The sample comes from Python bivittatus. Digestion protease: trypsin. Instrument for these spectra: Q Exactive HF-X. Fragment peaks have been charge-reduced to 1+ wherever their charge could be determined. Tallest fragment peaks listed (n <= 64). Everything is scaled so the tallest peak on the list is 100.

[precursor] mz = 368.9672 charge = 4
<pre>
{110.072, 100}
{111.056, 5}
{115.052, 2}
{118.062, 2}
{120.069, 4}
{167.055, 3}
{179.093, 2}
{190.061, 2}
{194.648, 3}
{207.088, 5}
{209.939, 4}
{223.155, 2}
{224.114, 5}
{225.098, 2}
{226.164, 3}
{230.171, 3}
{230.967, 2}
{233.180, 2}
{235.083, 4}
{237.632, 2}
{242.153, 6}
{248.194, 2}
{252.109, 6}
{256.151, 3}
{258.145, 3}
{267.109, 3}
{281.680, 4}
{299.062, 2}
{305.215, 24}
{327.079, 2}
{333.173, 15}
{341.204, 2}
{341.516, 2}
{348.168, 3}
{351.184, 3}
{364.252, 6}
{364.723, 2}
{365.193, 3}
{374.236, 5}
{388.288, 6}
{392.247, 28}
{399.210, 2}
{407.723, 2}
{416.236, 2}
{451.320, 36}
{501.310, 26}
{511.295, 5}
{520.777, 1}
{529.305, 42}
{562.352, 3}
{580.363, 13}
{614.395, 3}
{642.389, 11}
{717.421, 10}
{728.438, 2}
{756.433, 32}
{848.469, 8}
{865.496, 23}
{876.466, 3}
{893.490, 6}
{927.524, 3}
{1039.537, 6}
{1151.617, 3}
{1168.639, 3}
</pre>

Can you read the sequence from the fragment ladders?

The precursor appears at m/z 368.9672 with charge 4+; its neutral mass is 1471.840 Da.

Series: y; read from: C-terminus; start: water plus a proton (19.018):
y1 451.320: +432.302 = K(+304.21)
y2 580.363: +129.043 = E
y3 717.421: +137.058 = H
Mass difference, last y ion to MH+: 755.43 = a gap that this step does not resolve

In the b series, reading runs from the N-terminus and begins at a proton (1.007):
b1 392.247: +391.240 = S with the terminal +304.21
b2 529.305: +137.058 = H
b3 642.389: +113.084 = L/I
b4 756.433: +114.044 = N
b5 893.490: +137.057 = H
From: last b ion; to: whole peptide (MH+ - H2O); difference: 561.35 = maybe E + K(+304.21); order not shown

The peptide that matches is (tmtpro)-SHLNHEK(tmtpro), with a calculated mass of 1471.839 Da. The mass differences alone cannot distinguish L from I.

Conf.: 99%
Fragment annotation: y1 +K(tmtpro) = 451.32; y1²⁺ = 226.16; y2 +E = 580.36; y3 +H = 717.42; y4²⁺ +N = 416.24; b1 +(tmtpro)-S = 392.25; b2 +H = 529.31; b3 +L = 642.39; b4 +N = 756.43; b5 +H = 893.49; b6³⁺ +E = 341.52; y2-H2O = 562.35; y2-H2O²⁺ = 281.68; y4-NH3²⁺ = 407.72; y5-NH3 = 927.52; b2-H2O = 511.30; b2-H2O²⁺ = 256.15; b5-NH3 = 876.47; a1 = 364.25; a2 = 501.31; a3 = 614.40; a4 = 728.44; a5 = 865.50; int NH-CO = 224.11; int NH = 252.11; int HE = 267.11; int HLN = 365.19; imm H = 110.07; cleaved tag = 305.22